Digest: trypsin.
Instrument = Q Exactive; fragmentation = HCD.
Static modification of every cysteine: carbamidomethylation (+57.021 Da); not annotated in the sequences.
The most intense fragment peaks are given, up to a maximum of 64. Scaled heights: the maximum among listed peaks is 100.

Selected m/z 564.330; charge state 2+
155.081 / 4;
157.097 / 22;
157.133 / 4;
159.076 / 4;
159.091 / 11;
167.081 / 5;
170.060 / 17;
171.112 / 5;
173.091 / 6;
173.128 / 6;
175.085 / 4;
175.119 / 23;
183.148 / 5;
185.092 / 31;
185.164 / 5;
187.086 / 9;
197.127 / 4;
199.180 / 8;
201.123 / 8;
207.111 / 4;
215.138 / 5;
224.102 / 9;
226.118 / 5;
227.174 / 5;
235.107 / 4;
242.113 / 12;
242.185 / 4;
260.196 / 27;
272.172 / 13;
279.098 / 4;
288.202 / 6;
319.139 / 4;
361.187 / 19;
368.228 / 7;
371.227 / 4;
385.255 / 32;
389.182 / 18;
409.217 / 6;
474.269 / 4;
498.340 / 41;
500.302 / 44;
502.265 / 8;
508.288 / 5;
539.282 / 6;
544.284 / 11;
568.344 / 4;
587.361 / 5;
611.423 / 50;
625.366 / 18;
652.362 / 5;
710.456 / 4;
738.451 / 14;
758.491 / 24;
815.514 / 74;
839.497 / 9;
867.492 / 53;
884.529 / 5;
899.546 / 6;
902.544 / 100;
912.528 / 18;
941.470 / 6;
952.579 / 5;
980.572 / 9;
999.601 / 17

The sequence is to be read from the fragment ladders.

Charge 2+ and m/z 564.330 put the neutral mass of the precursor at 1126.645 Da.

y series read C-terminus first; origin at water plus a proton (19.018):
y1 175.119: +156.101 = R
y2 288.202: +113.083 = L/I
y3 385.255: +97.053 = P
y4 498.340: +113.085 = L/I
y5 611.423: +113.083 = L/I
y6 758.491: +147.068 = F
y7 815.514: +57.023 = G
y8 902.544: +87.030 = S
y9 999.601: +97.057 = P
The whole peptide (MH+) lies 128.05 above the last y ion, matching possibly Q, or A + G (order not shown)

Putting the steps together: <gap 128.05>PSGFLLPLR. This is not a full sequence. Any L could be I.

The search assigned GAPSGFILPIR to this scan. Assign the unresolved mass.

GA accounts for the 128.05 gap (calc. 128.059).
Whole peptide: calculated 1126.650 Da, measured 1126.645.

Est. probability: 0.99
Identified fragments: 157.097 is PS-CO internal, 167.081 is PS-H2O internal, 175.119 is y1, 185.092 is PS internal, 199.180 is IL-CO internal, 224.102 is PSG-H2O internal, 226.118 is b3, 227.174 is IL internal, 242.113 is PSG internal, 288.202 is y2, 368.228 is y3-NH3, 385.255 is y3, 389.182 is PSGF internal, 498.340 is y4, 500.302 is y9 2+, 502.265 is PSGFI internal, 611.423 is y5, 758.491 is y6, 815.514 is y7, 884.529 is y8-H2O, 902.544 is y8, 999.601 is y9